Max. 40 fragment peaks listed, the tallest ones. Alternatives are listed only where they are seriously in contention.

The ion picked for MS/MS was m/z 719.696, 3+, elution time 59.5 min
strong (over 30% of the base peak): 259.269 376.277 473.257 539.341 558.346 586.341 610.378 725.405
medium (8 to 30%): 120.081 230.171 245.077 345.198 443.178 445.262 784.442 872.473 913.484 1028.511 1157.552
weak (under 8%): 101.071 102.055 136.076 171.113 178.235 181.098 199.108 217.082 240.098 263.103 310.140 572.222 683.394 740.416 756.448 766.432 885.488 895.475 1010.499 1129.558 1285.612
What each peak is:
586.341,b3
473.257,b2
376.277,y1
539.341,y2
610.378,y3
725.405,y4
558.346,a3
1028.511,b7
872.473,y5
230.171,tag ion
443.178,int(PTED)
345.198,b1
913.484,b6
784.442,b5
120.081,Imm-F
1157.552,b8
445.262,a2
245.077,int(ED)
766.432,b5-H2O
102.055,Imm-E
683.394,b4
217.082,int(ED-CO)
136.076,Imm-Y
895.475,b6-H2O
572.222,int(PTEDE)
885.488,a6
1129.558,a8
199.108,int(PT)
756.448,a5
263.103,int(FD)
181.098,int(PT-H2O)
1285.612,b9
101.071,Imm-Q
1010.499,b7-H2O
171.113,int(PT-CO)
Match: [TMT6plex]-DQLPTEDEQFDAYK[TMT6plex] (99%)
Mods: a TMT 6/10/11-plex tag on the N-terminus and a TMT 6/10/11-plex tag on K14 | Elemental formula: C90[13C]8H147N19[15N]2O33 | Theoretical neutral mass: 2156.0679 Da | Share of listed intensity explained: 89% | Taxon: Bacillus subtilis | Precursor neutral mass: 2156.066 Da

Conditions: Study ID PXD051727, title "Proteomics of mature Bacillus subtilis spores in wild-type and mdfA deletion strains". The biological source of the sample is Bacillus subtilis PY79. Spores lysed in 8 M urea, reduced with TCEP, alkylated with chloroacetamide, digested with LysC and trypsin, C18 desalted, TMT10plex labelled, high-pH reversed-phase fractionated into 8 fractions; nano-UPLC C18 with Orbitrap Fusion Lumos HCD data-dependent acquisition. Sample conditions: strain: PY79; material: mature spores; extract: high pH reversed-phase peptide fraction; fraction: 1. The digesting enzyme was trypsin.